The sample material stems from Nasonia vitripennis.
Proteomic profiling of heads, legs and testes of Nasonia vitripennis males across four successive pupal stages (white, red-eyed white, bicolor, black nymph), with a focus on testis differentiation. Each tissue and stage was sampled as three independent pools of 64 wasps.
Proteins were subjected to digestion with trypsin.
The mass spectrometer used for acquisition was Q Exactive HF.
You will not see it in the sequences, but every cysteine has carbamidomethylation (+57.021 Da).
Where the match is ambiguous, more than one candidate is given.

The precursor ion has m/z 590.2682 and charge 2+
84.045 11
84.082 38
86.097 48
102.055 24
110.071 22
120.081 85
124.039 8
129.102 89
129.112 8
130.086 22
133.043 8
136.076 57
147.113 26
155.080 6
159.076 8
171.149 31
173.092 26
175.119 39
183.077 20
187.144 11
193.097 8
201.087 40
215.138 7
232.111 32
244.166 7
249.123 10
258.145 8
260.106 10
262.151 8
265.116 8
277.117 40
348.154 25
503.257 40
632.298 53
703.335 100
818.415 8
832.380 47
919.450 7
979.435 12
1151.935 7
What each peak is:
m/z 84.045: Imm-E-H2O
m/z 102.055: a1
m/z 120.081: Imm-F
m/z 129.112: Imm-R
m/z 173.092: a2
m/z 175.119: y1
m/z 183.077: b2-H2O
m/z 201.087: b2
m/z 249.123: internal FE-CO
m/z 277.117: internal FE
m/z 348.154: b3
m/z 503.257: y4
m/z 632.298: y5
m/z 703.335: y6
m/z 832.380: y7
m/z 979.435: y8
Assignment: EAFEAEAQER (99%)
Precursor mass error: +1.2 ppm | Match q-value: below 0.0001 | Taxon: Nasonia vitripennis | Neutral mass: 1178.522 Da